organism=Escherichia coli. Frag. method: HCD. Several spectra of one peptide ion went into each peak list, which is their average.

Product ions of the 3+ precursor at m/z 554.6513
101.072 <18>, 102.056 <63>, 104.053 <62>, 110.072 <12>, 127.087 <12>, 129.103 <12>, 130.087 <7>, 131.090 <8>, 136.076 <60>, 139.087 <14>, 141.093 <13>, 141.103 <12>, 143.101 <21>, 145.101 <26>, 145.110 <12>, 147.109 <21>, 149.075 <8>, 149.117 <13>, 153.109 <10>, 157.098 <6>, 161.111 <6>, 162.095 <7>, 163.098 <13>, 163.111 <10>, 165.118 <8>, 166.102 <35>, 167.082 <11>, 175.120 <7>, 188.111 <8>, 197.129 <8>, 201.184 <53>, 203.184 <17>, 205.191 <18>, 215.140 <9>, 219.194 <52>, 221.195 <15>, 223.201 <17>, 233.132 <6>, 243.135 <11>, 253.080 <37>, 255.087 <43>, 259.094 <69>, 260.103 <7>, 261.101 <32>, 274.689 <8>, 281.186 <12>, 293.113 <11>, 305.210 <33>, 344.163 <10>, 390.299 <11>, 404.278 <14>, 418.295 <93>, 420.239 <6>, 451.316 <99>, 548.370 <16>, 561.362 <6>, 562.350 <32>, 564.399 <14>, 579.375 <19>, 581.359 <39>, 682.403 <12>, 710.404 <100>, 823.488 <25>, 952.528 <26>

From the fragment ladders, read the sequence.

At charge 3+, a precursor m/z of 554.6513 gives a neutral mass of 1660.932 Da.

b series, read from the N-terminus, starting from a proton (1.007):
b1 418.295: +417.288 = L/I with the terminal +304.21
b2 581.359: +163.064 = Y
b3 710.404: +129.045 = E
b4 823.488: +113.084 = L/I
b5 952.528: +129.040 = E
What is left from the last b ion to MH+ less water: 691.40 = residues left unassigned

That gives [iTRAQ8plex]-LYELE<gap 691.40>; these steps do not settle the rest. Leu and Ile weigh the same, so both are written L.

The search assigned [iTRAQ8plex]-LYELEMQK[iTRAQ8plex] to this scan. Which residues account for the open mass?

691.40 = MQK[iTRAQ8plex] (calculated 691.399)
The peptide's calculated mass is 1660.932 Da.

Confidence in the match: confident
Explained peaks: 451.316 y1; 579.375 y2; 420.239 y4^2; 418.295 b1; 581.359 b2; 710.404 b3; 823.488 b4; 952.528 b5; 561.362 y2-H2O; 562.350 y2-NH3; 390.299 a1; 682.403 a3; 101.072 immonium Q; 102.056 immonium E; 104.053 immonium M; 136.076 immonium Y; 305.210 tag ion